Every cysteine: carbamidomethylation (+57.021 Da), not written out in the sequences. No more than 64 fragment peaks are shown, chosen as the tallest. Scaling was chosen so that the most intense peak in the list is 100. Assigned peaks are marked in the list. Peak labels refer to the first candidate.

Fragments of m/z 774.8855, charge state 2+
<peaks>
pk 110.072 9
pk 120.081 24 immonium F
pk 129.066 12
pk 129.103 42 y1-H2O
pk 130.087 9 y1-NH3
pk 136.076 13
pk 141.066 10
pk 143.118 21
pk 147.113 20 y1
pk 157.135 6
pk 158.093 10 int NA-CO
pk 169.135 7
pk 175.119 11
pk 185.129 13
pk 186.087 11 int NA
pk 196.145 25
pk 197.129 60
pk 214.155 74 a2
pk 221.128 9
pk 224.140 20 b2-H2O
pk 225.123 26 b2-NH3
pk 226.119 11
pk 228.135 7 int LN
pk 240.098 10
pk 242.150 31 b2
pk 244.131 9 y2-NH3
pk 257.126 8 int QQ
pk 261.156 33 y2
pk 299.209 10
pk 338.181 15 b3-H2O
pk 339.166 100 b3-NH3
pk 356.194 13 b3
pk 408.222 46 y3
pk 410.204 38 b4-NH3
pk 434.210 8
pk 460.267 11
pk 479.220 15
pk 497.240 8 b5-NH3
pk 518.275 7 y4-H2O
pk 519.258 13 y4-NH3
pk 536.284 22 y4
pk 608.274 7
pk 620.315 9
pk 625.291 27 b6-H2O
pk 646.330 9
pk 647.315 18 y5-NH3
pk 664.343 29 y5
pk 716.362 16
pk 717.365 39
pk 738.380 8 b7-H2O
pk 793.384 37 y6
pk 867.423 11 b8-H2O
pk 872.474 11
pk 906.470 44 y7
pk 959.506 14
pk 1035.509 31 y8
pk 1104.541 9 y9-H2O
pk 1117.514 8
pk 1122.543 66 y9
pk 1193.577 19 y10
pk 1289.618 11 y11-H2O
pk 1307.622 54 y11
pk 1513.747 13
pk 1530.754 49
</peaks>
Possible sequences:
  QLNASELEQQFNK	99%
Molecular formula: C66H105N19O24
Error: -1.0 ppm
Cleavages seen: 11 of 12

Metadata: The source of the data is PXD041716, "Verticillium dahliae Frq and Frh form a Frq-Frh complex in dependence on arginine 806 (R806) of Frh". The sample was sourced from Verticillium dahliae JR2. Sample details: strain: JR2; material: mycelium; medium: simulated xylem medium; time: 2 days; extract: GFP pull-down eluate. For digestion, trypsin was used. Which instrument? Q Exactive HF. Note that fragments of known charge are reported as if singly charged.